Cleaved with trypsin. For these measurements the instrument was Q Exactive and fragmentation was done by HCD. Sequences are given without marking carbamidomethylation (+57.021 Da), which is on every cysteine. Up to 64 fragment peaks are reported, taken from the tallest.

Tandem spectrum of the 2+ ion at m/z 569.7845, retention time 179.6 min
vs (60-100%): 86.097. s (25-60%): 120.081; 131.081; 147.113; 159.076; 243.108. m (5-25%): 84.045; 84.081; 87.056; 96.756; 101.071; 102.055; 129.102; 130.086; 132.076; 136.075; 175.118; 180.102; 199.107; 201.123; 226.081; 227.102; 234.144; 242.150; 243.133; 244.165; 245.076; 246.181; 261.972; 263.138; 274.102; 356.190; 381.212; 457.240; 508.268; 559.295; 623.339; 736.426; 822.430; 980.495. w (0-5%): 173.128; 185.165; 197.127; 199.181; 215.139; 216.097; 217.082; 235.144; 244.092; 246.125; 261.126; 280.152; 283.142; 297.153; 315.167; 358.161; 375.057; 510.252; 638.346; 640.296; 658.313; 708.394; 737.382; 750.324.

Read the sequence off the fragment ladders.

The precursor at m/z 569.7845 with charge 2+ has a neutral mass of 1137.554 Da.

y series, C-terminal residue first, counted from water plus a proton (19.018):
y1 147.113: +128.095 = K
y2 234.144: +87.031 = S
y3 381.212: +147.068 = F
y4 510.252: +129.040 = E
y5 623.339: +113.087 = L/I
y6 736.426: +113.087 = L/I
y8 980.495: +244.069 = a gap, perhaps D + E, or M(+15.99) + P
From the last y ion to the whole peptide (MH+): 158.07 = a gap, perhaps A + S, or G + T

b series, read from the N-terminus, starting from a proton (1.007):
b2 159.076: +158.069 = a gap, perhaps A + S, or G + T
b3 274.102: +115.026 = D

Joining the ladders at b 274.102 and y 736.426: 129.04 = E

Putting the steps together: <158.069>DELLEFSK. This is not a full sequence. Mass does not tell L from I, so L stands for either.

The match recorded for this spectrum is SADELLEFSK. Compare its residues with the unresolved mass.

SA weighs 158.069, for the gap of 158.069.
Total: 1137.555 Da calculated, 1137.554 Da from the precursor.

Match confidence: 99%
Peak assignments:
mz,ion
84.045,immonium E-H2O
84.081,immonium K-NH3
86.097,immonium L/I
102.055,immonium E
120.081,immonium F
129.102,y1-H2O
130.086,y1-NH3
131.081,a2
147.113,y1
159.076,b2
215.139,int. EL-CO
217.082,int. DE-CO
234.144,y2
243.133,int. EL
245.076,int. DE
274.102,b3
358.161,int. DEL
381.212,y3
510.252,y4
623.339,y5
736.426,y6
980.495,y8